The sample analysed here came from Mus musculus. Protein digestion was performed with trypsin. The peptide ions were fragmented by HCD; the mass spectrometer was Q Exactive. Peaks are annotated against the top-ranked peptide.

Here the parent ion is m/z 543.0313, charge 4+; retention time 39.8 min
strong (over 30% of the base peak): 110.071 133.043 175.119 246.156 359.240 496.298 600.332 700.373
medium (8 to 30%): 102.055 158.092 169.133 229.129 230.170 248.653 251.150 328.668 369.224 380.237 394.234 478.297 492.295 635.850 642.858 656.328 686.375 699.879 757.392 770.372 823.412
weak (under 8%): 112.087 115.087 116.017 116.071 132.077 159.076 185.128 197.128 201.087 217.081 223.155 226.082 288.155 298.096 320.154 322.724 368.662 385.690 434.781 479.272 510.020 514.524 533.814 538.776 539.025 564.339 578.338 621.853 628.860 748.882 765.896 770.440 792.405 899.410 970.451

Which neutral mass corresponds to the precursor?
Taking the proton mass 1.00728 off the m/z and then multiplying by 4 gives 2168.096 Da.

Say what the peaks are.
175.119 is y1 +R, 246.156 is y2 +A, 359.240 is y3 +L, 496.298 is y4 +H, 248.653 is y4^2, 656.328 is y5 +C[Carbamidomethyl], 328.668 is y5^2, 770.372 is y6 +N, 385.690 is y6^2, 899.410 is y7 +E, 970.451 is y8 +A, 394.234 is b5^2, 492.295 is b7^2 +PV, 600.332 is b9^2 +TD, 635.850 is b10^2 +A, 700.373 is b11^2 +E, 757.392 is b12^2 +N, 158.092 is y1-NH3, 229.129 is y2-NH3, 479.272 is y4-NH3, 320.154 is y5-NH3^2, 770.440 is b5-NH3, 533.814 is b8-H2O^2, 748.882 is b12-NH3^2, 538.776 is precursor-NH3^4, 159.076 is internal GT, 169.133 is internal PV-CO, 185.128 is internal LA, 197.128 is internal PV, 201.087 is internal AE, 217.081 is internal TD, 223.155 is internal HL-CO, 251.150 is internal HL, 298.096 is internal C[Carbamidomethyl]H, 102.055 is immonium E, 110.071 is immonium H, 112.087 is immonium R-NH3, 133.043 is immonium C(cam), 230.170 is intact tag, 539.025 is precursor-NH3^4 iso1

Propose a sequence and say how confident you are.
  DGTRK[TMT6plex]PVTDAENC[Carbamidomethyl]HLAR | very strong, 99%